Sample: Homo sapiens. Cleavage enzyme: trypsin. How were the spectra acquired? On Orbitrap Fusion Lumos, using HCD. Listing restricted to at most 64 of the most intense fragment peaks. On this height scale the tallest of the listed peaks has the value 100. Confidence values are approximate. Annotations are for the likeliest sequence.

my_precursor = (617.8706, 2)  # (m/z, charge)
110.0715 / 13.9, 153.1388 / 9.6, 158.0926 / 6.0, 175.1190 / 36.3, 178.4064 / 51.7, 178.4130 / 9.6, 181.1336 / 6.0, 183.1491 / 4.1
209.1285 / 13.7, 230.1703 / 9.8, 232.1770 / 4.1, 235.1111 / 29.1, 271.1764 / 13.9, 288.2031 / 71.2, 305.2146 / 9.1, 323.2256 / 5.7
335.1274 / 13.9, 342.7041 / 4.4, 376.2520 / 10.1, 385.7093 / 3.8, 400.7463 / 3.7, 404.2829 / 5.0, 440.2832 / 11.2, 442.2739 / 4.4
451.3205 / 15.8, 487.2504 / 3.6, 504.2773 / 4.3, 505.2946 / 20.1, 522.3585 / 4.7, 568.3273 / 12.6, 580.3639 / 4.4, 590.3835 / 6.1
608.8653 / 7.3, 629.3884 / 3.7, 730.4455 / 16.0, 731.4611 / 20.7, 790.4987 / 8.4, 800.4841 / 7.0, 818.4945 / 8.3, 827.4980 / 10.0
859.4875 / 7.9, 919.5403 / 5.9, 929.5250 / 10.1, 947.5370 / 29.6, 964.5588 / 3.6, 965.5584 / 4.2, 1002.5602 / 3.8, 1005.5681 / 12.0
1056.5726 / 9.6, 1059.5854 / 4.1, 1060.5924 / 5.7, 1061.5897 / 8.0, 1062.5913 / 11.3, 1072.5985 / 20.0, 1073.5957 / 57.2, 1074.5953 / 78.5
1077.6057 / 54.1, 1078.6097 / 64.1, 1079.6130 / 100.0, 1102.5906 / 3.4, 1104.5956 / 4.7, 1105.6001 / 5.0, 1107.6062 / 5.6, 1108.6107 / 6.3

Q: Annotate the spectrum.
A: y1 = 175.1190; y2 = 288.2031; y4 = 504.2773; y6 = 730.4455; y7 = 859.4875; b1 = 376.2520; b2 = 505.2946; b4 = 731.4611; b5 = 818.4945; b6 = 947.5370; y1-NH3 = 158.0926; y2-NH3 = 271.1764; y4-NH3 = 487.2504; b5-H2O = 800.4841; b6-H2O = 929.5250; a3 = 590.3835; a5 = 790.4987; a6 = 919.5403; p-H2O(2+) = 608.8653; intact tag = 305.2146

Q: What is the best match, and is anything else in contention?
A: [+304.2071]-AEIISEIR [secure]

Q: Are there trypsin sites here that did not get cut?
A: None.

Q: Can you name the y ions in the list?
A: y1, y2, y4, y6 and y7.

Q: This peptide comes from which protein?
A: 2'-5'-oligoadenylate synthase 3 (OAS3, Q9Y6K5), residues 837 to 844.

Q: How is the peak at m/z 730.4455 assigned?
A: The annotation at m/z 730.4455 is y6, which stands for the last 6 residues (IISEIR), charge 1+.